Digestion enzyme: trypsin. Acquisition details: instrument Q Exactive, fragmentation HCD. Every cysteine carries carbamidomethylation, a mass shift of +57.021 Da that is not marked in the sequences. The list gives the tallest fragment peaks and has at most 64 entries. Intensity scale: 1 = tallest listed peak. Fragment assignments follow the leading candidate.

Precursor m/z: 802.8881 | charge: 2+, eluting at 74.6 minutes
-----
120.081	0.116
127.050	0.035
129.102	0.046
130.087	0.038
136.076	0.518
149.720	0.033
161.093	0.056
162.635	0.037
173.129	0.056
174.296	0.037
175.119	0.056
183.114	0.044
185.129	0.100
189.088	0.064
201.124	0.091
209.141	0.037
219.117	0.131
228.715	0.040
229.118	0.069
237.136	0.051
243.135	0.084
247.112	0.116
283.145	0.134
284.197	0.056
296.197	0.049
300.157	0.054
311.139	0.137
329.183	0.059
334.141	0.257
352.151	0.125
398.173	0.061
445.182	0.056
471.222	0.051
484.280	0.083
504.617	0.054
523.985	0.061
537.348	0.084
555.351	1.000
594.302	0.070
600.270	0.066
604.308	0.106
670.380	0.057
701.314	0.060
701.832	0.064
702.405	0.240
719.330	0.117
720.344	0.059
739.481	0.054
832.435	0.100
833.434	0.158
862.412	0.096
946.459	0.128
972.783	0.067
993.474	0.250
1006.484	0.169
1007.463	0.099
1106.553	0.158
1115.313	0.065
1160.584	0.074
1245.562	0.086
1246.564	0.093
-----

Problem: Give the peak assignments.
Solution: 555.351 [y5], 670.380 [y6], 833.434 [y7], 993.474 [y8], 1106.553 [y9], 189.088 [b2], 352.151 [b3], 129.102 [y1-H2O], 130.087 [y1-NH3], 334.141 [b3-H2O], 161.093 [a2], 283.145 [int YF-CO], 311.139 [int YF], 398.173 [int SYF], 120.081 [immonium F], 136.076 [immonium Y]

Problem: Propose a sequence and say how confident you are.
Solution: TSYFLCYDPPTIK
Confidence: 99%
Likely interfering peptide: LAVEALSSLDGDLSGR, 2+, precursor 801.93. Ions: 175.119 [y1], 185.129 [b2], 284.197 [b3], 484.280 [b5], 604.308 [y6], 719.330 [y7], 1006.484 [y10]